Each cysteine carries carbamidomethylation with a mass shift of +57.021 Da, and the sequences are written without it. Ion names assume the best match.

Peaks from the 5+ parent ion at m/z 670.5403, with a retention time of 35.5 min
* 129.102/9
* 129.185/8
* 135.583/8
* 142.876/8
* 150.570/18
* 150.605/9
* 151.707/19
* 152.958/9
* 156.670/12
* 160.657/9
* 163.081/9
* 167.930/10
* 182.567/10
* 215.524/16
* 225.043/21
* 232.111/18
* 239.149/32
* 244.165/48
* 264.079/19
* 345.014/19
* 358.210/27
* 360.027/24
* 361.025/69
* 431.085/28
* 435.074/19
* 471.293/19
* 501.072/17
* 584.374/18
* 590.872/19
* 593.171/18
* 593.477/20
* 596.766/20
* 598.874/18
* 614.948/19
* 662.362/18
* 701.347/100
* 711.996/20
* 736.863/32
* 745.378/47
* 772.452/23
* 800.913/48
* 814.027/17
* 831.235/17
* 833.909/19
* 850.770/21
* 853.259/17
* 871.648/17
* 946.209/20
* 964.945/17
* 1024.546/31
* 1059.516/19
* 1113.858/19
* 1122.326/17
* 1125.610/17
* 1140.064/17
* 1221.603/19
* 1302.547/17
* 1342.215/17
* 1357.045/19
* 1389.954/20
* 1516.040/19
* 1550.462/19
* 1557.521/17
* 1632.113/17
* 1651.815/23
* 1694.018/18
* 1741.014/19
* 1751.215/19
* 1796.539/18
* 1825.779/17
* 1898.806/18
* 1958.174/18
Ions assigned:
ion	m/z
y2	244.165
y3	358.210
y4	471.293
y5	584.374
y7	772.452
y14++	745.378
b12++	701.347
b13++	736.863
b14++	800.913
y1-H2O	129.102
b2-NH3	239.149
Possible identities:
1. VRPFNARETSQDAKCVVSMQGNTTSIINPK 90%
Modified residues: only the fixed ones | Monoisotopic mass: 3347.6714 Da | Mass error: -1.9 ppm | Share of listed intensity explained: 27% | Measured neutral mass: 3347.665 Da | Order not shown by the fragments: V1-D12, C15-V16, V17-T23, T24-S25, P29-K30

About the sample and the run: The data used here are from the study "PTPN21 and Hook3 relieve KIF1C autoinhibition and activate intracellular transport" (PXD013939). The sample was obtained from Homo sapiens. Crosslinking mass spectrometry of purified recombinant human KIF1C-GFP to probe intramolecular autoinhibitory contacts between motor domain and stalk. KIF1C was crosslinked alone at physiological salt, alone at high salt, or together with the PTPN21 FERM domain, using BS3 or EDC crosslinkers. Sample conditions: material: purified recombinant KIF1C-GFP; treatment: none (KIF1C alone); salt: 150 mM NaCl. Proteins were digested with trypsin. These spectra were measured on Orbitrap Fusion.